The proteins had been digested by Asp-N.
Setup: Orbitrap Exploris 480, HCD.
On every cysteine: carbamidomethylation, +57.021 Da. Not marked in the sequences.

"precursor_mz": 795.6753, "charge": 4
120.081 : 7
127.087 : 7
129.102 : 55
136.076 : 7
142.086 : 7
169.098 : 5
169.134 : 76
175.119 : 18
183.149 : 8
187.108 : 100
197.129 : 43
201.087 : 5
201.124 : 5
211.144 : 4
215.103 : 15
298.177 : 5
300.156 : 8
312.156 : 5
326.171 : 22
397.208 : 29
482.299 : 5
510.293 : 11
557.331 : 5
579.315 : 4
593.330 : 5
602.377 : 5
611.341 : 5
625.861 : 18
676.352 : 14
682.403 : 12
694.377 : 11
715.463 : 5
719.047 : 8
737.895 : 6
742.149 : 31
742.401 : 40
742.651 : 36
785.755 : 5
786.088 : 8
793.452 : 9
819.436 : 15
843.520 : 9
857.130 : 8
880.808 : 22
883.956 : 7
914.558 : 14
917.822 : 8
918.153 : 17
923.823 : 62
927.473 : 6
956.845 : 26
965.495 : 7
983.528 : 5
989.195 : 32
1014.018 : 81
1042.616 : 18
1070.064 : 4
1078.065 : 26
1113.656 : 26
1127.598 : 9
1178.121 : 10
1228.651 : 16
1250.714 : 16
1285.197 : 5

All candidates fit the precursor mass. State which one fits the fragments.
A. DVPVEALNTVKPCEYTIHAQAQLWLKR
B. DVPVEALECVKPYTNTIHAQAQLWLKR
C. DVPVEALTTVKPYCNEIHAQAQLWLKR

The answer is C.

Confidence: very high
Explained peaks: 136.076 -> immonium Y; 169.134 -> internal VP-CO; 175.119 -> y1; 187.108 -> a2; 197.129 -> internal VP; 201.087 -> internal EA; 201.124 -> internal TV; 215.103 -> b2; 300.156 -> internal VEA; 312.156 -> b3; 326.171 -> internal PVE; 397.208 -> internal PVEA; 510.293 -> internal PVEAL; 557.331 -> y9++; 602.377 -> y4; 611.341 -> internal PVEALT; 625.861 -> b12++; 676.352 -> y16+++; 682.403 -> y11++; 715.463 -> y5; 719.047 -> y17+++; 742.149 -> y25++++; 742.401 -> y25++++ 13C; 742.651 -> y25++++ 13C2; 785.755 -> y19+++; 786.088 -> y19+++ 13C; 819.436 -> y20+++; 843.520 -> y6; 857.130 -> y21+++; 880.808 -> y22+++; 883.956 -> y14++; 914.558 -> y7; 923.823 -> y23+++; 956.845 -> y24+++; 965.495 -> b17++; 989.195 -> y25+++; 1014.018 -> y16++; 1042.616 -> y8; 1078.065 -> y17++; 1113.656 -> y9; 1127.598 -> y18++; 1178.121 -> y19++; 1228.651 -> y20++; 1285.197 -> y21++